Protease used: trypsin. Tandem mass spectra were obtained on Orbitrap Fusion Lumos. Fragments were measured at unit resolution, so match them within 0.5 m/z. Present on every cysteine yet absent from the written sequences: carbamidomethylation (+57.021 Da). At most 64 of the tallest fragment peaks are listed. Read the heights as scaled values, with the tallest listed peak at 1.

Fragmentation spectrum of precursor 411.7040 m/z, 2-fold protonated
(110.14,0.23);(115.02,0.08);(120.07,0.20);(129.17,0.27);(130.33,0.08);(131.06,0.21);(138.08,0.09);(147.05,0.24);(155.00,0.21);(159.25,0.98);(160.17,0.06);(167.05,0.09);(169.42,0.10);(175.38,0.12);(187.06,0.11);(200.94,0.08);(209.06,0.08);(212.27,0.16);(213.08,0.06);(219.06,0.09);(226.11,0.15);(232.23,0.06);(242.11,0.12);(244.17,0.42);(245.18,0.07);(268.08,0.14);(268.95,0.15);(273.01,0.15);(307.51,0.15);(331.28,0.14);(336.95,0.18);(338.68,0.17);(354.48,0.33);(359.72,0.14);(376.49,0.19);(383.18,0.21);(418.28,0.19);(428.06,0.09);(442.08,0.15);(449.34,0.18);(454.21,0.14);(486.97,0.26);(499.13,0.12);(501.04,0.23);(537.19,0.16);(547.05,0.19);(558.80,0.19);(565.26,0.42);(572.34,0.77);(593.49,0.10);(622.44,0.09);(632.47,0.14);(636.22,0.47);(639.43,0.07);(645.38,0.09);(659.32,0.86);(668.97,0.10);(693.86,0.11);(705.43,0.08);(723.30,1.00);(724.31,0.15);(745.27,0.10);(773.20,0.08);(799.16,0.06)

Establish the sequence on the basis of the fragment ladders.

For precursor m/z 411.7040 and charge 2+: neutral mass 821.393 Da.

We read the y series from the C-terminus, starting from water plus a proton (19.018):
y1 147.05: +128.03 = K/Q
y2 244.17: +97.12 = P
y3 331.28: +87.11 = S
y4 418.28: +87.00 = S
y5 565.26: +146.98 = possibly F, or M(+15.99)
y6 636.22: +70.96 = A
y7 723.30: +87.08 = S
From the final y ion to the whole peptide (MH+): 99.10 = V

Together the steps give VSA<gap 146.98>SSP(K/Q), with each open stretch written as its mass.

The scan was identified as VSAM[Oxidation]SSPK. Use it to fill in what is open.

M[Oxidation] weighs 147.035, for the gap of 146.98.
The whole peptide comes to 821.395 Da, against 821.393 measured.

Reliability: very strong
Matched peaks: y_1 147.05; a_2 159.25; b_2 187.06; y_2-H2O 226.11; y_2 244.17; y_3 331.28; y_4 418.28; y_5 565.26; y_6 636.22; y_7-H2O 705.43; y_7 723.30; y_7 13C 724.31